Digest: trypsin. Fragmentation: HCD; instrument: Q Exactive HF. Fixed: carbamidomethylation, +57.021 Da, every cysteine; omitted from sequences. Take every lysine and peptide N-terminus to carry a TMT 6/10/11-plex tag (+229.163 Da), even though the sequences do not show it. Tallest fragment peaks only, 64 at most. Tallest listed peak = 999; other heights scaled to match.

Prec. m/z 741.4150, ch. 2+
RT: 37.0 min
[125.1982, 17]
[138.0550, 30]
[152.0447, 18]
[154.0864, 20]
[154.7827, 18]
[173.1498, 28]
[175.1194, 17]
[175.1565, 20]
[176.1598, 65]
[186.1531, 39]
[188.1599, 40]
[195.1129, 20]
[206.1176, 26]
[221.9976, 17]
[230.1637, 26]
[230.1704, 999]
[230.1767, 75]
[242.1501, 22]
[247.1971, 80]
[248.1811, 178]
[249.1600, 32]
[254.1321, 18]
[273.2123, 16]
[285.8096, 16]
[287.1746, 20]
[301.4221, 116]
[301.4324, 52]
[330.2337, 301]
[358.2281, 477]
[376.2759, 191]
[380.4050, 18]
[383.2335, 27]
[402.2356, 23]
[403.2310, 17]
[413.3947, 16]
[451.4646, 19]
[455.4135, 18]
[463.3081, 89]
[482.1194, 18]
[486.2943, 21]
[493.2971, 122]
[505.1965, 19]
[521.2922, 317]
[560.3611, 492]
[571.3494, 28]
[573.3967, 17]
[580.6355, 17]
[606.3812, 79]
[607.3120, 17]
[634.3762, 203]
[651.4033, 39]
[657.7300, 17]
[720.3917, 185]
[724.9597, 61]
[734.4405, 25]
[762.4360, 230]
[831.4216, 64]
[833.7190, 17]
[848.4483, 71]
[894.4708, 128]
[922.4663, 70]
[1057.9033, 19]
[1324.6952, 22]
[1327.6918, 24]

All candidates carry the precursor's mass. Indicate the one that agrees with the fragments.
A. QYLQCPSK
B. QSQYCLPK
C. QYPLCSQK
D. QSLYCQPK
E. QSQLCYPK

Best fit: A

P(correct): 0.99
Matched peaks:
m/z 230.1704: intact tag
m/z 242.1501: LQ internal
m/z 330.2337: a1+
m/z 358.2281: b1+
m/z 376.2759: y1+
m/z 463.3081: y2+
m/z 493.2971: a2+
m/z 521.2922: b2+
m/z 560.3611: y3+
m/z 606.3812: a3+
m/z 634.3762: b3+
m/z 720.3917: y4+
m/z 734.4405: a4+
m/z 762.4360: b4+
m/z 831.4216: y5-NH3+
m/z 848.4483: y5+
m/z 894.4708: a5+
m/z 922.4663: b5+